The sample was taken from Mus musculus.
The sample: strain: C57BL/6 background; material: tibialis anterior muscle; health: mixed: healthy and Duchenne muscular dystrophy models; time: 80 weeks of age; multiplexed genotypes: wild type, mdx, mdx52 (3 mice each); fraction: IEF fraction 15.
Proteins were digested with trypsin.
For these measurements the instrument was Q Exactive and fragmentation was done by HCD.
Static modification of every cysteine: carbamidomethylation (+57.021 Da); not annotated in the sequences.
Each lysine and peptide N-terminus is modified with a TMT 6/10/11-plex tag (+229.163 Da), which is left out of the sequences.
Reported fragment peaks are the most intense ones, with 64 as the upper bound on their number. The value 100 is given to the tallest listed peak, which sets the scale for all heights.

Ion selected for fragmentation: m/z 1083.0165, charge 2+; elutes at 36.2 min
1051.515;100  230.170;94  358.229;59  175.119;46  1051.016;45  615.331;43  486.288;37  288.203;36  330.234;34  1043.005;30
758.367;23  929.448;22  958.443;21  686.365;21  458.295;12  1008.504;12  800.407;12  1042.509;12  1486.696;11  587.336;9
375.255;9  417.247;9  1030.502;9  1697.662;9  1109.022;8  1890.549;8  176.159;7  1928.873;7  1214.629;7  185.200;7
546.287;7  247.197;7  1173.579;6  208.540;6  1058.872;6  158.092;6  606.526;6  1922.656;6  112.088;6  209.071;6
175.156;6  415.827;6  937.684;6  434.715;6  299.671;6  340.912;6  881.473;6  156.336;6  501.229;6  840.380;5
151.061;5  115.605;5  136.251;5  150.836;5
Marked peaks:
* 175.119 = y1
* 288.203 = y2
* 417.247 = y3
* 546.287 = y4
* 840.380 = y14(2+)
* 358.229 = b1
* 486.288 = b2
* 615.331 = b3
* 686.365 = b4
* 800.407 = b5
* 929.448 = b6
* 1030.502 = b7
* 1214.629 = b9
* 158.092 = y1-17
* 758.367 = y6-64
* 958.443 = y8-64
* 1486.696 = y13-64
* 330.234 = a1
* 458.295 = a2
* 587.336 = a3
* 1051.016 = precursor-64(2+)
* 112.088 = imm R-17
* 230.170 = tag ion
* 1051.515 = precursor-64(2+) M+1
Interpretation: QQEANETLAEM[Oxidation]EEELR
Estimated confidence: 99%
Other candidates: none
Modified residues: oxidation on M11
Formula: C85[13C]4H146N23[15N]O36S
Monoisotopic mass: 2164.0157 Da
Error: +1.3 ppm
Bonds covered: 12 of 15
From protein: Vesicle transport through interaction with t-SNAREs homolog 1B (Vti1b, O88384)
Residues: 52-67
Species: Mus musculus